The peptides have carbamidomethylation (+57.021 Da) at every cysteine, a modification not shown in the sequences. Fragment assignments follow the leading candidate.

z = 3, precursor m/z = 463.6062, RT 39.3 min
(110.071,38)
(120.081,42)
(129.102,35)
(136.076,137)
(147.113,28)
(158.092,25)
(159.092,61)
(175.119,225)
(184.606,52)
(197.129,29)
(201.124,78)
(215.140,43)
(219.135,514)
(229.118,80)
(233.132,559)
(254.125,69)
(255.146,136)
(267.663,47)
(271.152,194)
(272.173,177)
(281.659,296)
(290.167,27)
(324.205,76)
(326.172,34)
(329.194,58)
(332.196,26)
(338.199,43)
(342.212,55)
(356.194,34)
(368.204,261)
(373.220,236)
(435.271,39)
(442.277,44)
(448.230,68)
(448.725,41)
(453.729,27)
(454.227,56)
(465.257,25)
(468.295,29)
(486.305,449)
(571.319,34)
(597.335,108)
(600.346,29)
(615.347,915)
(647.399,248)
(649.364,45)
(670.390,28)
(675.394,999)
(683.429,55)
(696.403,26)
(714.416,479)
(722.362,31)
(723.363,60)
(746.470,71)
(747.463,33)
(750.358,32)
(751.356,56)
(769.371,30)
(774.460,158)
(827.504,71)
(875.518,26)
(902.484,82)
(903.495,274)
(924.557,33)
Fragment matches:
mz,ion
175.119,y1
272.173,y2
373.220,y3
486.305,y4
615.347,y5
714.416,y6
827.504,y7
924.557,y8
271.152,b2
368.204,b3
184.606,b3 2+
465.257,b4
233.132,b4 2+
281.659,b5 2+
675.394,b6
338.199,b6 2+
774.460,b7
158.092,y1-NH3
255.146,y2-NH3
356.194,y3-NH3
468.295,y4-H2O
597.335,y5-H2O
696.403,y6-H2O
254.125,b2-NH3
448.230,b4-NH3
329.194,b6-H2O 2+
647.399,a6
746.470,a7
197.129,int IT-H2O
201.124,int VE-CO
215.140,int IT
229.118,int VE
Rank 1: NRPPPLVEITPR
Est. probability: 99%
Competing matches: none close
PTMs: none
Chemical formula: C62H105N19O17
Precursor mass error: +2.3 ppm
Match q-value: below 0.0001
Measured neutral mass: 1387.797 Da
Order not shown by the fragments: N1-R2

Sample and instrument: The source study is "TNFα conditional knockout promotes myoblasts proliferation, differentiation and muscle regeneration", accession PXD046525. Taxonomy: Mus musculus. Sample details: material: primary myoblasts; genotype: floxed control (Tnf flox); time: 2 days differentiation; extract: nuclear protein fraction. Proteins were cut into peptides with trypsin. Instrument and fragmentation method: Orbitrap Exploris 480, HCD.